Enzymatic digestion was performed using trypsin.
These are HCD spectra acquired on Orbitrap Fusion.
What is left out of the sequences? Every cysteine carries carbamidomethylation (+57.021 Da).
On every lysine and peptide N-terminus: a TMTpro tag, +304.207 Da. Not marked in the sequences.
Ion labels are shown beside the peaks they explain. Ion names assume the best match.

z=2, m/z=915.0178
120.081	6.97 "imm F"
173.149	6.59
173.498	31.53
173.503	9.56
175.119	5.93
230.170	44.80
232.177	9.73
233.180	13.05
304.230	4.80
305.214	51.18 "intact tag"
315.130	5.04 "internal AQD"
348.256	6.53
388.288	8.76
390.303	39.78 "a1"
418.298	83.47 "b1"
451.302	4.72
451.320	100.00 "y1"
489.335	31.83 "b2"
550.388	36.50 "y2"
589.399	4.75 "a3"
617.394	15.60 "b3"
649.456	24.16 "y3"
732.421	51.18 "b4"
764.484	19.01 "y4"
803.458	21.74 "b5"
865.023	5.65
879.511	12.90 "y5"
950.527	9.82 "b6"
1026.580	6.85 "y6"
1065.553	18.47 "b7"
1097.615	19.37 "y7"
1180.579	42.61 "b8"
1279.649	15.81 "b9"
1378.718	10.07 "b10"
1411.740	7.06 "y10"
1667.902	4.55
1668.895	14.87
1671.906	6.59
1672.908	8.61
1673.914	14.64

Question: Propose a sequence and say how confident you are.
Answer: IAQDAFDDVVK (prob. 0.99)

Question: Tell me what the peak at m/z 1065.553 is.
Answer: The annotation at m/z 1065.553 is b7, which stands for the first 7 residues (IAQDAFD), charge 1+.